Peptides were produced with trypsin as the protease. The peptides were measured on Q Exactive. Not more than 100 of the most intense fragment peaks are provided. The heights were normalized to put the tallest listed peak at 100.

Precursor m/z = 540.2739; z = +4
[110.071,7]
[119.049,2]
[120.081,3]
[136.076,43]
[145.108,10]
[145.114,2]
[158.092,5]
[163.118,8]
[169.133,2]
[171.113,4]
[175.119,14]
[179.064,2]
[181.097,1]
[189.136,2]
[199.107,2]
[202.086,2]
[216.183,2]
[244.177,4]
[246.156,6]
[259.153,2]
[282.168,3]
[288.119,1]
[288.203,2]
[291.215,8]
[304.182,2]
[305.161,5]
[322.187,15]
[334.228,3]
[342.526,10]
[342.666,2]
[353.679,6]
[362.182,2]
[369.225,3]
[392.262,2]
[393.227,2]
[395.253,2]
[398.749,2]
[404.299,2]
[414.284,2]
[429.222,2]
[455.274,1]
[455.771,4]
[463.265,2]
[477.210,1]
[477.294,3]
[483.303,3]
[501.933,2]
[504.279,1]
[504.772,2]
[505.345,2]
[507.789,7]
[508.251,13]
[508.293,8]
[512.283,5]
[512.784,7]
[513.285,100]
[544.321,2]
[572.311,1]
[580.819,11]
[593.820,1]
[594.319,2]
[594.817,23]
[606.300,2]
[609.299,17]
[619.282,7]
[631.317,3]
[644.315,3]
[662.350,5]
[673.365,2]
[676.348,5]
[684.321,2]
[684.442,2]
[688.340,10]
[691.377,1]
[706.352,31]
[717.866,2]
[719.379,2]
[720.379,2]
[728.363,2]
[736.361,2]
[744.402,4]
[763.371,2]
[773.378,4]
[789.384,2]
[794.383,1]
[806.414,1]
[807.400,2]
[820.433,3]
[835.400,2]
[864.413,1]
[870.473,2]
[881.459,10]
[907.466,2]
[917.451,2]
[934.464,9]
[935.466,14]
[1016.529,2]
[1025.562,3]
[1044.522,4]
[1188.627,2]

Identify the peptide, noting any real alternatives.
(+144.10)-HIK(+144.10)ENDYYTPTGEFR [99%]

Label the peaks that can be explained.
110.071 imm H, 120.081 imm F, 136.076 imm Y, 145.108 intact tag, 158.092 y1-NH3, 171.113 internal-TP-CO, 175.119 y1, 181.097 internal-TP-H2O, 199.107 internal-TP, 282.168 b1, 288.119 internal-TGE, 304.182 b5 3+, 305.161 y2-NH3, 322.187 y2, 334.228 b3 2+, 342.526 b6 3+, 353.679 y6 2+, 395.253 b2, 398.749 b4 2+, 455.771 b5 2+, 504.279 b6-H2O 2+, 504.772 b6-NH3 2+, 508.251 y4, 513.285 b6 2+, 594.817 b7 2+, 609.299 y5, 631.317 internal-K(+144.10)END, 676.348 b8 2+, 688.340 y6-H2O, 706.352 y6, 717.866 b9-H2O 2+, 789.384 y7-H2O, 807.400 y7, 1025.562 b6, 1188.627 b7

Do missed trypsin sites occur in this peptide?
1 altogether: after K3.

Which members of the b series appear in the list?
b1, b2, b3, b4, b5, b6, b7 and b8.